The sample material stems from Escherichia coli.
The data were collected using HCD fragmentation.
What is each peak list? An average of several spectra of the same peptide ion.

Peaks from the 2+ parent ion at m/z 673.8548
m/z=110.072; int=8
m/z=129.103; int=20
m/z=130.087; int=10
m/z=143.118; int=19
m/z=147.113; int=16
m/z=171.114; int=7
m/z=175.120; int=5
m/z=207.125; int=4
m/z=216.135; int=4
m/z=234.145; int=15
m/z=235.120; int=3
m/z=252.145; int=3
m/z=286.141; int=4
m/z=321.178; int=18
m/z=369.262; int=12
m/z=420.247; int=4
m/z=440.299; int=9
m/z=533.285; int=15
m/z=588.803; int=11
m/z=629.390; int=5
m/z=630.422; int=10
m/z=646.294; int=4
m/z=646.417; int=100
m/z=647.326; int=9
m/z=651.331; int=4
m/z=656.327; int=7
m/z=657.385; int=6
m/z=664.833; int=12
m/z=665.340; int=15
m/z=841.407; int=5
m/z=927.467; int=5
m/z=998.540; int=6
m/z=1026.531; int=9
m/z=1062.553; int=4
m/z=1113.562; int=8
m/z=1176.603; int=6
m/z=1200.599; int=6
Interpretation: GINNGDRVTVSSK
Confidence in the match: high, 99%
Lower-ranked matches: none
Monoisotopic mass: 1345.6950 Da | Protein match: Formate dehydrogenase, nitrate-inducible, major subunit (fdnG, P24183) | Taxon: Escherichia coli
Assignments:
129.103	y1-H2O
130.087	y1-NH3
143.118	a2
147.113	y1
171.114	b2
216.135	y2-H2O
234.145	y2
321.178	y3
420.247	y4
588.803	y11^2
665.340	parent-NH3^2
927.467	b9
998.540	a10
1026.531	b10
1062.553	y10
1113.562	b11
1176.603	y11
1200.599	b12